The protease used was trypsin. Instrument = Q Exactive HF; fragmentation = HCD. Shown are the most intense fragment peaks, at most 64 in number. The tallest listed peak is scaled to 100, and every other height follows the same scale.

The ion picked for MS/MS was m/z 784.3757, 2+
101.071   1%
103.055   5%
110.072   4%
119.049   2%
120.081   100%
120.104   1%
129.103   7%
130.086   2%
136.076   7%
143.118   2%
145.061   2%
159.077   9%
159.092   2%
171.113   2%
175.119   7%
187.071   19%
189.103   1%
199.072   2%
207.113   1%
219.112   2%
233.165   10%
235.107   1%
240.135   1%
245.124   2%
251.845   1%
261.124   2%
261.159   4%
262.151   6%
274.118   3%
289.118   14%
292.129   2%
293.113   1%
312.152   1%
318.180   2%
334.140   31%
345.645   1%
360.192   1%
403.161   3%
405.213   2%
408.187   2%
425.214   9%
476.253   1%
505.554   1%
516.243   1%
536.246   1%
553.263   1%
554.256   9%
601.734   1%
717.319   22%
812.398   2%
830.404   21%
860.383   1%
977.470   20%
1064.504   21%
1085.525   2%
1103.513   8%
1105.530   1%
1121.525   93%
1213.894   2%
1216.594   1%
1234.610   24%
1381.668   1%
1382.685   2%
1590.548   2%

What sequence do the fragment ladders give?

The 2+ precursor at m/z 784.3757 corresponds to a neutral mass of 1566.737 Da.

y-ion series, C-terminus onward, starting at 19.018 (water plus a proton):
y1 175.119: +156.101 = R
y2 262.151: +87.032 = S
y3 425.214: +163.063 = Y
y4 554.256: +129.042 = E
y5 717.319: +163.063 = Y
y6 830.404: +113.085 = L/I
y7 977.470: +147.066 = F
y8 1064.504: +87.034 = S
y9 1121.525: +57.021 = G
y10 1234.610: +113.085 = L/I
y11 1381.668: +147.058 = F
Delta (MH+ - last y): 186.08 = a gap that fits W, or A + D, or E + G (order open)

We read the b series from the N-terminus, starting from a proton (1.007):
b? 187.071: +186.064 = a gap that fits W, or A + D, or E + G (order open)
b? 334.140: +147.069 = F

These singly charged ions give only part of the sequence: (186.064 Da)FLGSFLYEYSR. Read L as L or I.

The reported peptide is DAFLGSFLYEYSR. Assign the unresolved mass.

The gap of 186.064 is DA, calculated 186.064.
Peptide mass: 1566.735 Da (calculated).

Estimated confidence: 99%
Peak assignments:
m/z 120.081: immonium F
m/z 136.076: immonium Y
m/z 143.118: LG-CO internal
m/z 145.061: GS internal
m/z 159.077: a2
m/z 171.113: LG internal
m/z 175.119: y1
m/z 187.071: b2
m/z 207.113: SF-CO internal
m/z 219.112: AF internal
m/z 233.165: FL-CO internal
m/z 235.107: SF internal
m/z 245.124: y2-NH3
m/z 261.159: FL internal
m/z 262.151: y2
m/z 274.118: GSF-H2O internal
m/z 292.129: GSF internal
m/z 293.113: YE internal
m/z 318.180: FLG internal
m/z 334.140: b3
m/z 405.213: FLGS internal
m/z 408.187: y3-NH3
m/z 425.214: y3
m/z 536.246: y4-H2O
m/z 553.263: FLYE internal
m/z 554.256: y4
m/z 717.319: y5
m/z 812.398: y6-H2O
m/z 830.404: y6
m/z 977.470: y7
m/z 1064.504: y8
m/z 1103.513: y9-H2O
m/z 1121.525: y9
m/z 1216.594: y10-H2O
m/z 1234.610: y10
m/z 1381.668: y11